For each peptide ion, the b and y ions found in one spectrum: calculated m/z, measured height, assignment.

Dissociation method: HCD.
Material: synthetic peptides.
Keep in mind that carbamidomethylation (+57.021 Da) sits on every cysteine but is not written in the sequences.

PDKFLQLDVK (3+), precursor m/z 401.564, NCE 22
m/z=147.113, I=120 <y1>
m/z=213.087, I=24 <b2>
m/z=237.650, I=4 <y4++>
m/z=244.629, I=3 <b4++>
m/z=246.181, I=737 <y2>
m/z=301.171, I=32 <b5++>
m/z=301.679, I=16 <y5++>
m/z=341.182, I=23 <b3>
m/z=358.221, I=5 <y6++>
m/z=361.208, I=35 <y3>
m/z=365.200, I=54 <b6++>
m/z=421.742, I=27 <b7++>
m/z=474.292, I=111 <y4>
m/z=479.256, I=999 <b8++>
m/z=488.250, I=28 <b4>
m/z=495.803, I=38 <y8++>
m/z=528.790, I=21 <b9++>
m/z=553.316, I=186 <y9++>
m/z=601.334, I=22 <b5>
m/z=602.351, I=54 <y5>
m/z=715.435, I=12 <y6>
m/z=729.393, I=21 <b6>
m/z=842.477, I=4 <b7>
m/z=862.503, I=19 <y7>
m/z=957.504, I=17 <b8>

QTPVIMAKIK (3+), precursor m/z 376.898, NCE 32
m/z=147.113, I=999 <y1>
m/z=230.114, I=135 <b2>
m/z=260.197, I=608 <y2>
m/z=295.688, I=79 <y5++>
m/z=327.166, I=61 <b3>
m/z=352.230, I=70 <y6++>
m/z=388.292, I=275 <y3>
m/z=426.235, I=242 <b4>
m/z=450.291, I=97 <y8++>
m/z=459.329, I=820 <y4>
m/z=590.369, I=987 <y5>
m/z=703.453, I=588 <y6>
m/z=802.522, I=184 <y7>

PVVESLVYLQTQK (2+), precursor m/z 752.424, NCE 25
m/z=147.113, I=388 <y1>
m/z=197.128, I=999 <b2>
m/z=296.197, I=386 <b3>
m/z=376.219, I=164 <y3>
m/z=425.239, I=279 <b4>
m/z=504.278, I=266 <y4>
m/z=512.271, I=186 <b5>
m/z=617.362, I=209 <y5>
m/z=625.356, I=266 <b6>
m/z=724.424, I=254 <b7>
m/z=780.425, I=751 <y6>
m/z=879.493, I=452 <y7>
m/z=887.487, I=237 <b8>
m/z=992.578, I=251 <y8>
m/z=1079.609, I=407 <y9>
m/z=1208.652, I=342 <y10>
m/z=1307.721, I=494 <y11>

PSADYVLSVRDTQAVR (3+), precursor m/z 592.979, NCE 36
m/z=175.119, I=157 <y1>
m/z=185.092, I=125 <b2>
m/z=256.129, I=12 <b3>
m/z=274.187, I=14 <y2>
m/z=345.224, I=8 <y3>
m/z=371.156, I=57 <b4>
m/z=423.233, I=9 <y7++>
m/z=472.767, I=14 <y8++>
m/z=473.283, I=8 <y4>
m/z=516.283, I=50 <y9++>
m/z=534.219, I=12 <b5>
m/z=572.825, I=91 <y10++>
m/z=574.331, I=197 <y5>
m/z=622.359, I=116 <y11++>
m/z=689.358, I=50 <y6>
m/z=703.891, I=526 <y12++>
m/z=761.405, I=242 <y13++>
m/z=796.923, I=451 <y14++>
m/z=840.439, I=999 <y15++>

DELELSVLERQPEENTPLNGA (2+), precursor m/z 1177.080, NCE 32
m/z=147.076, I=24 <y2>
m/z=245.077, I=500 <b2>
m/z=261.119, I=252 <y3>
m/z=358.161, I=376 <b3>
m/z=374.203, I=39 <y4>
m/z=471.256, I=999 <y5>
m/z=487.203, I=479 <b4>
m/z=572.304, I=129 <y6>
m/z=600.288, I=124 <b5>
m/z=687.320, I=54 <b6>
m/z=786.388, I=36 <b7>
m/z=1041.485, I=59 <y10>
m/z=1184.616, I=215 <b10>
m/z=1312.674, I=226 <b11>
m/z=1325.644, I=62 <y12>
m/z=1454.687, I=30 <y13>

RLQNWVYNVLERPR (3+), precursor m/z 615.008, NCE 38
m/z=175.119, I=343 <y1>
m/z=214.640, I=397 <y3++>
m/z=270.192, I=73 <b2>
m/z=272.172, I=423 <y2>
m/z=279.161, I=43 <y4++>
m/z=349.690, I=195 <b5++>
m/z=385.238, I=127 <y6++>
m/z=398.251, I=160 <b3>
m/z=399.224, I=112 <b6++>
m/z=428.273, I=170 <y3>
m/z=442.259, I=101 <y7++>
m/z=480.756, I=24 <b7++>
m/z=512.294, I=999 <b4>
m/z=523.791, I=239 <y8++>
m/z=537.778, I=23 <b8++>
m/z=557.315, I=227 <y4>
m/z=573.325, I=87 <y9++>
m/z=587.312, I=39 <b9++>
m/z=666.365, I=72 <y10++>
m/z=670.399, I=720 <y5>
m/z=698.373, I=899 <b5>
m/z=723.386, I=93 <y11++>
m/z=786.426, I=66 <b12++>
m/z=787.415, I=165 <y12++>
m/z=797.442, I=746 <b6>
m/z=834.952, I=50 <b13++>
m/z=843.957, I=357 <y13++>
m/z=883.511, I=233 <y7>
m/z=960.505, I=245 <b7>
m/z=1046.574, I=276 <y8>
m/z=1074.548, I=254 <b8>
m/z=1145.643, I=104 <y9>
m/z=1173.616, I=54 <b9>
m/z=1286.700, I=15 <b10>
m/z=1415.743, I=64 <b11>